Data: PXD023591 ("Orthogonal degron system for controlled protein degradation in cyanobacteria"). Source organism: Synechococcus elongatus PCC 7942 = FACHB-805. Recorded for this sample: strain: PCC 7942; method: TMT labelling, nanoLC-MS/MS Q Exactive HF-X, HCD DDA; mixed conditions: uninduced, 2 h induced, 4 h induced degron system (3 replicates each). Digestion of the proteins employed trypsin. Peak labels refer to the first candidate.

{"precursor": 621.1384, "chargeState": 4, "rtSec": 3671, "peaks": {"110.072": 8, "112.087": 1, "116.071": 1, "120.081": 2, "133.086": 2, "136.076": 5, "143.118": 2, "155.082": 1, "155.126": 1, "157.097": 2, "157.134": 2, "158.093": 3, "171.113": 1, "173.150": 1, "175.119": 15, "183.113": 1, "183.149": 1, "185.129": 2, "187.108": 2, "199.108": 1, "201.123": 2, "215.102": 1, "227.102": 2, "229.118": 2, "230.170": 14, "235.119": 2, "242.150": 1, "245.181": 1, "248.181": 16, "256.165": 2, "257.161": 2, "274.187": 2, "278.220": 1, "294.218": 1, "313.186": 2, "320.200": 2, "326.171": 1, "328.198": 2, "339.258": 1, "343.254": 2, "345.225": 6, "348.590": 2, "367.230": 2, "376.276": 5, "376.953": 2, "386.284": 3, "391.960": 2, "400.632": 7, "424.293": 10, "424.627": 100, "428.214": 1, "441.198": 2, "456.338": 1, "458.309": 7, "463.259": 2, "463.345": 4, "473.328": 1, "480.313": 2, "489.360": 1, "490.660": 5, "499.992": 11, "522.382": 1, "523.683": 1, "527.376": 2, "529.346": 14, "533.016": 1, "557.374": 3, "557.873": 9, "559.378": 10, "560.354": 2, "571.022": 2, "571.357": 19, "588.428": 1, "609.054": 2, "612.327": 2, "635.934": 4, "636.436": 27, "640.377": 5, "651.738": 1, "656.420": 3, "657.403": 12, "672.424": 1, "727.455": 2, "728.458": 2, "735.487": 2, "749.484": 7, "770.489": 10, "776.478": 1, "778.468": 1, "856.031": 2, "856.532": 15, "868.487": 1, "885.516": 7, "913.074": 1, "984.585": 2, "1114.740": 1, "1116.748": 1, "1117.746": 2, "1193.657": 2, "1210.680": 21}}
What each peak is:
| m/z | ion |
|---|---|
| 175.119 | y1 +R |
| 274.187 | y2 +V |
| 345.225 | y3 +A |
| 458.309 | y4 +I |
| 529.346 | y5 +A |
| 657.403 | y6 +Q |
| 770.489 | y7 +L |
| 885.516 | y8 +D |
| 984.585 | y9 +V |
| 1210.680 | y11 +PE |
| 294.218 | b1²⁺ +[TMT6plex]-K[TMT6plex] |
| 522.382 | b3²⁺ +VK[TMT6plex] |
| 348.590 | b3³⁺ |
| 386.284 | b4³⁺ +L |
| 636.436 | b5²⁺ +D |
| 424.627 | b5³⁺ |
| 749.484 | b7²⁺ +PE |
| 499.992 | b7³⁺ |
| 533.016 | b8³⁺ +V |
| 856.532 | b9²⁺ +D |
| 571.357 | b9³⁺ |
| 913.074 | b10²⁺ +L |
| 609.054 | b10³⁺ |
| 651.738 | b11³⁺ +Q |
| 158.093 | y1-NH3 |
| 257.161 | y2-NH3 |
| 328.198 | y3-NH3 |
| 640.377 | y6-NH3 |
| 868.487 | y8-NH3 |
| 1193.657 | y11-NH3 |
| 143.118 | int AV-CO |
| 157.134 | int AI-CO |
| 171.113 | int AV |
| 185.129 | int AI |
| 187.108 | int VD-CO |
| 199.108 | int PE-CO |
| 201.123 | int LD-CO |
| 215.102 | int VD |
| 227.102 | int PE |
| 229.118 | int LD |
| 242.150 | int LQ |
| 256.165 | int AIA |
| 313.186 | int LQA |
| 326.171 | int LDP |
| 428.214 | int DLQA |
| 441.198 | int DPEV |
| 112.087 | immonium R-NH3 |
| 230.170 | intact tag |
First choice: [TMT6plex]-K[TMT6plex]VK[TMT6plex]LDPEVDLQAIAVR
Estimated probability: 99%
Molecular formula: C104[13C]12H200N25[15N]3O30
Monoisotopic mass: 2480.5299 Da
Mass error: -2.2 ppm
Intensity explained: 70%
Backbone bonds with an ion: 13 of 15
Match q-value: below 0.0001